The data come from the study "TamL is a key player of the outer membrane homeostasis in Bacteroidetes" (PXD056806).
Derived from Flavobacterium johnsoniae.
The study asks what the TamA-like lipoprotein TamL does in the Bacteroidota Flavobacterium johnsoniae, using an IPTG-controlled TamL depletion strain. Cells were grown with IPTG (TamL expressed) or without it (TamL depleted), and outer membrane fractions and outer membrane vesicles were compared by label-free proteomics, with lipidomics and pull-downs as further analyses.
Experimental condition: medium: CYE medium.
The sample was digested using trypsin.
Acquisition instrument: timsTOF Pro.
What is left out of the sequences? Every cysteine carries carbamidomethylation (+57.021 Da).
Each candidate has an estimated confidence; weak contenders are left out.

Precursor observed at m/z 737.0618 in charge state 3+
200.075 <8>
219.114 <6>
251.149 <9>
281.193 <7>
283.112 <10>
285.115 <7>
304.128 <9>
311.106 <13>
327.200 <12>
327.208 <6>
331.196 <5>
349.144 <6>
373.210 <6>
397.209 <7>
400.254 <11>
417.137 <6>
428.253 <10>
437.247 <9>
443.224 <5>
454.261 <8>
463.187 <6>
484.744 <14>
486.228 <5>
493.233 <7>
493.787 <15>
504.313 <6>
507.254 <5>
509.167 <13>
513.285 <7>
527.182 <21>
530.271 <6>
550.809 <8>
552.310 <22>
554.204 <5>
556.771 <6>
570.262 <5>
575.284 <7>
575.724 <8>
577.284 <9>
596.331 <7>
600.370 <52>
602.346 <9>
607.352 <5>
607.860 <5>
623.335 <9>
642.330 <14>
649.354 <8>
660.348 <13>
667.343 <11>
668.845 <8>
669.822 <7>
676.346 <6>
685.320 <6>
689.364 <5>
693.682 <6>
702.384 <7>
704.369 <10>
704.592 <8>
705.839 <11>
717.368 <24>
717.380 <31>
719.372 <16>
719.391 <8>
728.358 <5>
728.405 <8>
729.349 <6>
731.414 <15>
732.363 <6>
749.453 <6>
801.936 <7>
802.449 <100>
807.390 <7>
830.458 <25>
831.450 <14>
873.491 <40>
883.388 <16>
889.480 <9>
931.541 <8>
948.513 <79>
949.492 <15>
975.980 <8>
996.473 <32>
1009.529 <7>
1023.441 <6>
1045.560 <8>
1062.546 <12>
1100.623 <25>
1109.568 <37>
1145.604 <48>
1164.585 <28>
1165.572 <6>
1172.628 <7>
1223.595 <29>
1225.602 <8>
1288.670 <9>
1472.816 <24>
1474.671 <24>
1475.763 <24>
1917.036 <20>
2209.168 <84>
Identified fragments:
600.37 y5
731.41 y6
802.45 y7
873.49 y8
437.25 y8^2
493.79 y9^2
1100.62 y10
550.81 y10^2
607.35 y11^2
831.45 y15^2
883.39 b8
996.47 b9
1109.57 b10
1223.60 b11
668.85 b12^2
704.37 b13^2
373.21 y3-17
1472.82 y13-17
530.27 b5-18
660.35 b12-17^2
2209.17 prec
607.86 y11^2 13C
Match: GYAQKGDYLINLAAMPIKDK, 0.90
Modifications: none
Molecular formula: C100H161N25O29S
Calculated mass: 2208.1613 Da
Precursor error: +1.0 ppm
Share of listed intensity explained: 39%
Bond coverage: 9 of 19
Protein match: Pyruvate kinase (SAMN05444388_101800, A0A1M5HC92)
Location: 446-465
Precursor neutral mass: 2208.164 Da
Order not fixed by the main ion series: G1-K5, G6-Y8, P16-K20